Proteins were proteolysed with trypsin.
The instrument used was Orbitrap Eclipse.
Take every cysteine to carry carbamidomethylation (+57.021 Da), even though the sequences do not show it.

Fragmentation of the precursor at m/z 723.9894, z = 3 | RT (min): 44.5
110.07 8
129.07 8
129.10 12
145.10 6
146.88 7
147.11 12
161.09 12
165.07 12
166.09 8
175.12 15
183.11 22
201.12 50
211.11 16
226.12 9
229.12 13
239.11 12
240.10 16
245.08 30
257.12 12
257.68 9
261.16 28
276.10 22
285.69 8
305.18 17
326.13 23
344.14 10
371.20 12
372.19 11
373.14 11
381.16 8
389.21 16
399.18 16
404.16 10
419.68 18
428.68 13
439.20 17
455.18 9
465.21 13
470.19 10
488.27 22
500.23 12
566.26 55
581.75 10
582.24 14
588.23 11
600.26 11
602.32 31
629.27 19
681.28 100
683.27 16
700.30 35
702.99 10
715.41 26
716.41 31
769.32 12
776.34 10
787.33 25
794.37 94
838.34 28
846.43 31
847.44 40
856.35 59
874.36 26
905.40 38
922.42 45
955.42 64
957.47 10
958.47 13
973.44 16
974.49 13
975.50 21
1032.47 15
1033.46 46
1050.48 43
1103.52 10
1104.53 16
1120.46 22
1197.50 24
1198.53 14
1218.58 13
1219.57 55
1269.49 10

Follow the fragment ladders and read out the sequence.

Since the precursor at m/z 723.9894 has charge 3+, its neutral mass is 2168.946 Da.

y ions read from the C-terminal end; the starting point is water plus a proton (19.018):
y1 147.11: +128.09 = K
y3 305.18: +158.07 = a gap (could be A + S, or G + T, in either order)
y4 465.21: +160.03 = C(+57.02)
y5 566.26: +101.05 = T
y6 681.28: +115.02 = D
y7 794.37: +113.09 = L/I
y8 922.42: +128.05 = Q
y9 1050.48: +128.06 = Q
y10 1197.50: +147.02 = M(+15.99)
Final y -> MH+: 972.45 = a gap, left open

Starting from a proton (1.007), the b series reads from the N-terminus:
b? 399.18: +398.17 = a gap, left open
b? 500.23: +101.05 = T
b? 629.27: +129.04 = E
b? 700.30: +71.03 = A
b? 787.33: +87.03 = S
b? 874.36: +87.03 = S
b? 973.44: +99.08 = V
b? 1120.46: +147.02 = M(+15.99)

Reading, N- to C-terminus: <398.17>TEASSVM[Oxidation]QQLDTC<158.07>K (unresolved stretches are given as masses). Read L as L or I.

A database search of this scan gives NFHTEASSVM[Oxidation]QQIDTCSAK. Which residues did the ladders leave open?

NFH accounts for the 398.17 gap (calc. 398.170).
SA accounts for the 158.07 gap (calc. 158.069).
Total: 2168.947 Da calculated, 2168.946 Da from the precursor.

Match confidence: secure
Assignments: 110.07 immonium H, 129.10 y1-H2O, 147.11 y1, 201.12 y2-NH3, 239.11 HT internal, 257.12 QQ internal, 276.10 M[Oxidation]Q internal, 305.18 y3, 381.16 b3-H2O, 399.18 b3, 428.68 b8-H2O 2+, 465.21 y4, 500.23 b4, 566.26 y5, 629.27 b5, 681.28 y6, 683.27 b6-NH3, 700.30 b6, 769.32 b7-H2O, 776.34 y7-H2O, 787.33 b7, 794.37 y7, 856.35 b8-H2O, 874.36 b8, 905.40 y8-NH3, 922.42 y8, 955.42 b9-H2O, 973.44 b9, 1032.47 y9-H2O, 1033.46 y9-NH3, 1050.48 y9, 1120.46 b10, 1197.50 y10
Apparently also in the isolation window: EVDEQMLNVQNK, charge 2, m/z 723.85; its peaks: 229.12 b2, 261.16 y2, 344.14 b3, 389.21 y3, 602.32 y5, 715.41 y6